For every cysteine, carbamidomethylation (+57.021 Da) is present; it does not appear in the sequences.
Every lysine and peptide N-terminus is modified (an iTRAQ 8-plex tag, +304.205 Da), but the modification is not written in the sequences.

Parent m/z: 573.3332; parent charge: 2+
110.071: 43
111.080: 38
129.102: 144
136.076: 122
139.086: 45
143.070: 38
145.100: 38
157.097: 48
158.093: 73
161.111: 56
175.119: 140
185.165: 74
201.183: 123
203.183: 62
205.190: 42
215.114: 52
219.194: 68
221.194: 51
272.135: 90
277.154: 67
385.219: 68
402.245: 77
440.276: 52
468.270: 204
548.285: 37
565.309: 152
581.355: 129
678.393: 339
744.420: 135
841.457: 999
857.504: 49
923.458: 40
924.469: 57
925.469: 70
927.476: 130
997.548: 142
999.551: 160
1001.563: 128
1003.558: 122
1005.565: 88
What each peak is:
175.119 y1 +R
402.245 y4 +LGG
565.309 y5 +Y
678.393 y6 +L
468.270 b1 +Y
581.355 b2 +L
744.420 b3 +Y
857.504 b4 +L
158.093 y1-NH3
215.114 y2-NH3
272.135 y3-NH3
385.219 y4-NH3
548.285 y5-NH3
440.276 a1
136.076 immonium Y
Match: YLYLGGR (very strong)
PTMs: only the fixed ones
Elemental formula: C47[13C]7H84N13[15N]O13
Calculated mass: 1144.6547 Da
Mass error: -2.5 ppm
Precursor neutral mass: 1144.652 Da
Order not fixed by the main ion series: none

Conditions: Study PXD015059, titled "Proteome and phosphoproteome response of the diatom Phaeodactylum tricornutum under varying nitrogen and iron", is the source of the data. organism=Phaeodactylum tricornutum. Conditions of this sample: material: cells; fraction: fraction 4. Spectrometer: LTQ Orbitrap Velos.